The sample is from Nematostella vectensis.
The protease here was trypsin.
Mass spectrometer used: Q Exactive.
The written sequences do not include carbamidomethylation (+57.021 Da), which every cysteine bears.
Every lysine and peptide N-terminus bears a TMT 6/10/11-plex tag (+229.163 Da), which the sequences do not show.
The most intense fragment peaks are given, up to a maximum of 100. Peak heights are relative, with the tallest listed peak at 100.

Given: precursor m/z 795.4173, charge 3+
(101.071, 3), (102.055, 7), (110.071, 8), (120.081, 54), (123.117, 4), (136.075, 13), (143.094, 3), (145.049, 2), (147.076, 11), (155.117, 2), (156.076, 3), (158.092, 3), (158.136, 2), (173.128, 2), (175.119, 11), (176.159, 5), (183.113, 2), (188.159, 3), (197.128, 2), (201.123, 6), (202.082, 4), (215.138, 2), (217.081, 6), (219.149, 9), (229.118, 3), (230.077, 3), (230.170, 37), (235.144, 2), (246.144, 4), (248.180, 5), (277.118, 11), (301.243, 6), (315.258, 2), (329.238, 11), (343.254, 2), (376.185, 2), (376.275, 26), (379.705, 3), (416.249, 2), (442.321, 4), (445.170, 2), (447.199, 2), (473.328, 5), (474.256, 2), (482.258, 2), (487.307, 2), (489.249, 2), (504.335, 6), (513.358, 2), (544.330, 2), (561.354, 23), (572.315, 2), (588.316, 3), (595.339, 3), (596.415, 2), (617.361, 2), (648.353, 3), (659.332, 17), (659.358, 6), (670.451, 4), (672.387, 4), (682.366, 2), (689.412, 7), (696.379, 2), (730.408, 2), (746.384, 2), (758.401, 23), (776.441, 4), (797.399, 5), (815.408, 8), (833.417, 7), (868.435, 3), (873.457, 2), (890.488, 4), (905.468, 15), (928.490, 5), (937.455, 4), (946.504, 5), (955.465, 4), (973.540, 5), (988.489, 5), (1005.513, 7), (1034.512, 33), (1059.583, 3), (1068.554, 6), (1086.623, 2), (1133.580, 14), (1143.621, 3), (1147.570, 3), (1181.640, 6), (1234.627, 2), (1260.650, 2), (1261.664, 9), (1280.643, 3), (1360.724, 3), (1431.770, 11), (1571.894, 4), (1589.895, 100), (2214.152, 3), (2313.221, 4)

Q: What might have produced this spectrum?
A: WNEVFEVFVDNSQGQK (prob. 99%)

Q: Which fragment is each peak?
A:
101.071 Q immonium
102.055 E immonium
120.081 F immonium
230.170 whole tag
376.185 internal EVF
376.275 y1
416.249 b1
445.170 internal DNSQ
487.307 y2-NH3
504.335 y2
544.330 y3-NH3
561.354 y3
659.332 b3
672.387 y4-NH3
689.412 y4
730.408 a4
758.401 b4
776.441 y5
873.457 y6-NH3
890.488 y6
905.468 b5
988.489 y7-NH3
1005.513 y7
1034.512 b6
1133.580 b7
1234.627 y9-NH3
1280.643 b8

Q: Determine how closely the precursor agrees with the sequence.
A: The error is +3.6 ppm relative to the theoretical m/z of 795.4144.